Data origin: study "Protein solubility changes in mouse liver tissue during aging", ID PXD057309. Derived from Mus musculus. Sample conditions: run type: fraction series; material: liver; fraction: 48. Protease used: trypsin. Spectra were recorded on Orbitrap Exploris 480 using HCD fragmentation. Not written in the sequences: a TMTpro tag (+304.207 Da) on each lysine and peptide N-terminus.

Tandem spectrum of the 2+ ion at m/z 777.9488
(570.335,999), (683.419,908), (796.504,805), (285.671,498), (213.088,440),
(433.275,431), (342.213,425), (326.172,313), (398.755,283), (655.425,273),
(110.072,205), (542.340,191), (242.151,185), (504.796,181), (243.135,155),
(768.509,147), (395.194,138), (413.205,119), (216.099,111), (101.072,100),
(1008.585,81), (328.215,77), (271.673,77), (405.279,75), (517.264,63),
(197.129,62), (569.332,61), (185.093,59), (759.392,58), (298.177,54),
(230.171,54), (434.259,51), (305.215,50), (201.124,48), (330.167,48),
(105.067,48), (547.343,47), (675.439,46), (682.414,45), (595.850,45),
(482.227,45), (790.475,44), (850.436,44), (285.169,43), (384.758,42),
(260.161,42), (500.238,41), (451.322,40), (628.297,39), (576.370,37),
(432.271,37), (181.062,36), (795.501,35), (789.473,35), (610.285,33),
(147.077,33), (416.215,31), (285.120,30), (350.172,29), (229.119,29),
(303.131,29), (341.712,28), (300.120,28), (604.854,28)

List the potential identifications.
QHLLPDLSSQL, 0.99

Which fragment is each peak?
260.161 y2
759.392 y7
433.275 b1
570.335 b2
683.419 b3
796.504 b4
1008.585 b6
504.796 b6^2
604.854 b8^2
242.151 y2-18
243.135 y2-17
330.167 y3-17
416.215 y4-18
595.850 b8-18^2
405.279 a1
542.340 a2
655.425 a3
768.509 a4
185.093 internal PD-28
201.124 internal LS
213.088 internal PD
216.099 internal SQ
229.119 internal DL
285.120 internal SSQ-18
303.131 internal SSQ
326.172 internal LPD
413.205 internal PDLS
500.238 internal PDLSS
628.297 internal PDLSSQ
101.072 Q immonium
110.072 H immonium
305.215 tag ion

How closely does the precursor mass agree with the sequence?
Theory gives m/z 777.9442; the error is then +5.9 ppm.

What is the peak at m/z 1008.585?
m/z: 1008.585 | Ion: b6 | Description: the first 6 residues (QHLLPD), charge 1+